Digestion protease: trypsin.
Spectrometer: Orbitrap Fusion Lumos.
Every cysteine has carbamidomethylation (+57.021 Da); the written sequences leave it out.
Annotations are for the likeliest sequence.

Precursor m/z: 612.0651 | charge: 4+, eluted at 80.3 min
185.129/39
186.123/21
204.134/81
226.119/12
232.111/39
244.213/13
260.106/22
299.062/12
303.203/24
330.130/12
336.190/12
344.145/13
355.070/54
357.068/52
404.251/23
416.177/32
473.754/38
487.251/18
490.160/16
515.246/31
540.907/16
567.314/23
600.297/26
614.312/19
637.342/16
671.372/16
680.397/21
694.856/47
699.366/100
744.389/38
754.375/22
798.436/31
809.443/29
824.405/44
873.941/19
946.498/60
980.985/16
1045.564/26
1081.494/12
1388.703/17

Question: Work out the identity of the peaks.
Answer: 204.13: y2 | 303.20: y3 | 404.25: y4 | 567.31: y5 | 680.40: y6 | 809.44: y7 | 946.50: y8 | 473.75: y8++ | 1045.56: y9 | 637.34: y11++ | 1388.70: y12 | 694.86: y12++ | 744.39: y13++ | 824.41: y14++ | 873.94: y15++ | 980.99: y17++ | 754.38: y20+++ | 185.13: b2 | 600.30: b6 | 699.37: b7 | 798.44: b8 | 186.12: y2-H2O | 671.37: a7 | 232.11: VC-CO internal | 260.11: VC internal | 330.13: VDD internal | 344.15: DDL internal | 416.18: GDKD internal | 490.16: CVDD internal

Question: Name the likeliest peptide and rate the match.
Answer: ALGDKDVVCVDDLVHEIYTVGK, probability 99%